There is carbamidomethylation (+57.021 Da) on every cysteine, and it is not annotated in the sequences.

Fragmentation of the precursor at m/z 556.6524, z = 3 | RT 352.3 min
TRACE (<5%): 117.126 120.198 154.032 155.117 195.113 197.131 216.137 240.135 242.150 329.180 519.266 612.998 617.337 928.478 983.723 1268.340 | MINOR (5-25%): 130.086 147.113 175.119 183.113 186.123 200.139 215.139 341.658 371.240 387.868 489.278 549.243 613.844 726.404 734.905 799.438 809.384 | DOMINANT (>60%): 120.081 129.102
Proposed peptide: AKEILGKESNVQPVR
Certainty: confident
Formula: C72H126N22O23; Calculated monoisotopic mass: 1666.9366 Da; Precursor mass error: -0.7 ppm; Explained intensity: 26%; Cleavages seen: 7 of 14; Source protein: Serine/threonine-protein phosphatase (TRIADDRAFT_63380, B3S653); Location: 36-50; Neutral mass: 1666.935 Da
What each peak is: 175.119 y1; 371.240 y3; 186.123 y3 2+; 799.438 y7; 928.478 y8; 613.844 y11 2+; 734.905 y13 2+; 200.139 b2; 329.180 b3; 183.113 b2-NH3

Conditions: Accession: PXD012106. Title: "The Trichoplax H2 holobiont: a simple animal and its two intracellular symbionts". Sample: Trichoplax sp. H2. Digestion: trypsin. The instrument in this experiment was Q Exactive; ions were fragmented by HCD.